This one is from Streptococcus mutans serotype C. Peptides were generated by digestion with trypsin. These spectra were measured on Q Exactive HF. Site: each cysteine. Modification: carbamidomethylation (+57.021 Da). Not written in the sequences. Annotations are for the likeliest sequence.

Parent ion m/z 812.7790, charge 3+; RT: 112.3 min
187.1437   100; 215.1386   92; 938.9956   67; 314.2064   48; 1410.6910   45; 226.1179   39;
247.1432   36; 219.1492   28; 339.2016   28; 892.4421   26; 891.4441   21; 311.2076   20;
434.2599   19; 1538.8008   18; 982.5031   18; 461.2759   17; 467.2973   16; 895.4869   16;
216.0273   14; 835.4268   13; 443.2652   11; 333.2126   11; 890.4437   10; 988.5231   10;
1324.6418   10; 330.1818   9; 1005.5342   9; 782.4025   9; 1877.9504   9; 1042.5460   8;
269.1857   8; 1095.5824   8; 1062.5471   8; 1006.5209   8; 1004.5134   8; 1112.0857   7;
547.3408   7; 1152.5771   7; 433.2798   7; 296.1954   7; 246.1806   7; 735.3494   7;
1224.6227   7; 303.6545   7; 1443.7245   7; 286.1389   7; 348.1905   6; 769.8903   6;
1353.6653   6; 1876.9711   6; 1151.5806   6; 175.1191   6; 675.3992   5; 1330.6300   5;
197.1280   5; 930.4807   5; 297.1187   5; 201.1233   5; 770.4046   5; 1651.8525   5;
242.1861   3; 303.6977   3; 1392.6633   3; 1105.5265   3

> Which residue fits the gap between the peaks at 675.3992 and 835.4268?
With a residue mass of 160.0306, cysteine (C) with carbamidomethylation matches the gap of 160.0276.

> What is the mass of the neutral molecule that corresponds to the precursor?
Computed: 2435.315 Da. Method: (m/z − 1.00728) × 3.

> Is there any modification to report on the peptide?
No, none.

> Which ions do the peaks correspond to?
{"246.1806": "y2", "333.2126": "y3", "434.2599": "y4", "547.3408": "y5", "675.3992": "y6", "835.4268": "y7", "982.5031": "y8", "1095.5824": "y9", "1224.6227": "y10", "1353.6653": "y11", "1410.6910": "y12", "1538.8008": "y13", "769.8903": "y13++", "1651.8525": "y14", "1876.9711": "y17", "938.9956": "y17++", "988.5231": "y18++", "215.1386": "b2", "314.2064": "b3", "461.2759": "b4", "1392.6633": "y12-H2O", "930.4807": "y17-NH3++", "197.1280": "b2-H2O", "296.1954": "b3-H2O", "443.2652": "b4-H2O", "187.1437": "a2", "433.2798": "a4", "219.1492": "int(VF-CO)", "226.1179": "int(PGA)", "242.1861": "int(LK)", "247.1432": "int(VF)", "339.2016": "int(PGAL)", "467.2973": "int(PGALK)"}

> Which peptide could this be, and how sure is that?
TLVFVPGALKGEEIFCQITSVK [99%]

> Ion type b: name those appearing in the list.
b2, b3 and b4.

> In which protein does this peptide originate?
Uncharacterized RNA methyltransferase SMU_1779c (SMU_1779c, Q8DSK3), residues 29 to 50.